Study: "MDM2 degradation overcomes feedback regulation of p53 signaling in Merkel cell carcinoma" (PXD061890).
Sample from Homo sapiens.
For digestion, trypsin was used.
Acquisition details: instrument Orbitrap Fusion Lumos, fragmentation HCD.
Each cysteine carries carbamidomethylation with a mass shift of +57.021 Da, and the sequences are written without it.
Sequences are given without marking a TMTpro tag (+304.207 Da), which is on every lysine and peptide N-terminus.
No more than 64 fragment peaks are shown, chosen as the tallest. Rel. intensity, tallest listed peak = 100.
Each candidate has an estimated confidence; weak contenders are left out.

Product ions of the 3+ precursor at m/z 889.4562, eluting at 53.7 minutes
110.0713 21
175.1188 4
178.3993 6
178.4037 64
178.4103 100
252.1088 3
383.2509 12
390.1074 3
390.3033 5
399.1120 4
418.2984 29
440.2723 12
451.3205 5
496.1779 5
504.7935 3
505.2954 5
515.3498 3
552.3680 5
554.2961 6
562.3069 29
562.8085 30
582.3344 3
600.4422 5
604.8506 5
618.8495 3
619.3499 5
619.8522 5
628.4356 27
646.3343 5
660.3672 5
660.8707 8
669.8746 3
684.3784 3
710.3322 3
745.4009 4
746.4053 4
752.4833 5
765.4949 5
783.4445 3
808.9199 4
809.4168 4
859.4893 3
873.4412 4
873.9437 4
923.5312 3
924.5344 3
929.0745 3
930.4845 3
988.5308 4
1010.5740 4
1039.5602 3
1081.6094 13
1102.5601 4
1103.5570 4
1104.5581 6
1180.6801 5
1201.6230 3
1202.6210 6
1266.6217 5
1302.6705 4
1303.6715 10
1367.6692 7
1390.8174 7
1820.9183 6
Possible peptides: {"IPIHNEDITYDELVLM[Oxidation]M[Oxidation]QR": 0.99}
Modifications: oxidation on M16 and oxidation on M17
Molecular formula: C110[13C]7H189N27[15N]2O37S2
Calculated mass: 2665.3416 Da
Precursor mass error: +1.9 ppm
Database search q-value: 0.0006
Source protein: Protein TFG (TFG, Q92734)
Position in protein: 24-42
Stretches of unproven order: T9-V14, L15-Q18
Peak identities: {"imm. H": 110.0713, "y1": 175.1188, "b4++": 383.2509, "a1": 390.3033, "b1": 418.2984, "b5++": 440.2723, "int(HNED)": 496.1779, "b6++": 504.7935, "b2": 515.3498, "b7++": 562.3069, "b7++ 13C": 562.8085, "a3": 600.4422, "b8++": 618.8495, "b3": 628.4356, "y5-CH4SO": 646.3343, "b9-H2O++": 660.3672, "b9-H2O++ 13C": 660.8707, "y5": 710.3322, "y6-CH4SO": 745.4009, "b4": 765.4949, "y9-CH4SO": 1102.5601, "y9-CH4SO 13C": 1103.5570, "y9-CH4SO 13C2": 1104.5581}